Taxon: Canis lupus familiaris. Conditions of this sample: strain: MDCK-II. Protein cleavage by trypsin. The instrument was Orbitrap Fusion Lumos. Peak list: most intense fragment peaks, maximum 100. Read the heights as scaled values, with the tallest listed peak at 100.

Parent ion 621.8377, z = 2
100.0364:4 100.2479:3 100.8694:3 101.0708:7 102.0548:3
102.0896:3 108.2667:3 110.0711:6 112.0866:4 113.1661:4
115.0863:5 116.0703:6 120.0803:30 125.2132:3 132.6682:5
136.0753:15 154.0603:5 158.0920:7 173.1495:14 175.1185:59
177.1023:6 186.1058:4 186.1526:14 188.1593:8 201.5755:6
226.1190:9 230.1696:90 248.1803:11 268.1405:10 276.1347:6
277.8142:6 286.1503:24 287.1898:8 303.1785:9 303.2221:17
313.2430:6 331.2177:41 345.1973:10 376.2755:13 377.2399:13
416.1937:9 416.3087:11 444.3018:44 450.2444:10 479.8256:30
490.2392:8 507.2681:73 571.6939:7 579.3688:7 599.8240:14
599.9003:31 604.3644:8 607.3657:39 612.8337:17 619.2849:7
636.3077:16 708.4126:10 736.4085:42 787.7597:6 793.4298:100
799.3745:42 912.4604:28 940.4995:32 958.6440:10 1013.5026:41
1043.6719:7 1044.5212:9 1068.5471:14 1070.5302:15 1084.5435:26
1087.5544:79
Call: [TMT6plex]-TIYEGFQR (prob. 0.99)
PTMs: a TMT 6/10/11-plex tag on the N-terminus | Chemical formula: C54[13C]4H88N13[15N]O16 | Theoretical neutral mass: 1241.6607 Da | Precursor error: +0.1 ppm | Cleavages seen: 7 of 7 | Precursor neutral mass: 1241.661 Da | Residues whose order the peaks leave open: none
Matched peaks:
- 101.07: Imm-Q
- 102.05: Imm-E
- 112.09: Imm-R-NH3
- 120.08: Imm-F
- 136.08: Imm-Y
- 158.09: y1-NH3
- 175.12: y1
- 230.17: cleaved tag
- 276.13: int(FQ)
- 286.15: y2-NH3
- 303.18: y2
- 303.22: a1
- 331.22: b1
- 416.31: a2
- 444.30: b2
- 450.24: y3
- 490.24: y4-NH3
- 507.27: y4
- 579.37: a3
- 607.37: b3
- 612.83: parent-H2O^2+
- 619.28: y5-NH3
- 636.31: y5
- 708.41: a4
- 736.41: b4
- 793.43: b5
- 799.37: y6
- 912.46: y7
- 940.50: b6
- 1068.55: b7